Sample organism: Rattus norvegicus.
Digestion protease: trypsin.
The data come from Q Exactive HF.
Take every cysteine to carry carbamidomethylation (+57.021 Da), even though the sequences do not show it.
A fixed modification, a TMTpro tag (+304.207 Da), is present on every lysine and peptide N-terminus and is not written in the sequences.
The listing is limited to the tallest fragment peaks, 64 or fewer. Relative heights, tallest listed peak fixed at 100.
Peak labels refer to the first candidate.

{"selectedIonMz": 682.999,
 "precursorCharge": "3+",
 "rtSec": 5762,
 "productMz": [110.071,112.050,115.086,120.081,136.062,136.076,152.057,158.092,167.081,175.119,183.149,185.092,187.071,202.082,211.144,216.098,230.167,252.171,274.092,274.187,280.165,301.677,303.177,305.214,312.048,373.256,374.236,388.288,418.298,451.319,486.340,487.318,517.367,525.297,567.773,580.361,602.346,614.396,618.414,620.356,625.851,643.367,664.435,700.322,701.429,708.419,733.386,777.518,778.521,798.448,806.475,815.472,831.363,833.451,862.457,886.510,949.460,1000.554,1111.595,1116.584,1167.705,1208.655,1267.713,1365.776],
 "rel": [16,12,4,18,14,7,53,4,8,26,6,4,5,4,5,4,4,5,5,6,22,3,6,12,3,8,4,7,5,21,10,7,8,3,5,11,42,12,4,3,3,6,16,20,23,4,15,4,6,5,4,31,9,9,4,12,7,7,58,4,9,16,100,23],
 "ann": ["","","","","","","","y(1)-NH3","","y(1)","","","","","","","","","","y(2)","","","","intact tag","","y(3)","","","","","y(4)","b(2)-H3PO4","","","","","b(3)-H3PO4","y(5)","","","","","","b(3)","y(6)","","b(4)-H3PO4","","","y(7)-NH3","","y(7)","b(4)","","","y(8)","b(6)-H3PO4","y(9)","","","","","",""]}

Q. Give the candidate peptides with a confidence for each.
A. S[Phospho]LDMTDNANSQLVVR, almost certain, 99%

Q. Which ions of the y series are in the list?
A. y1, y2, y3, y4, y5, y6, y7, y8 and y9.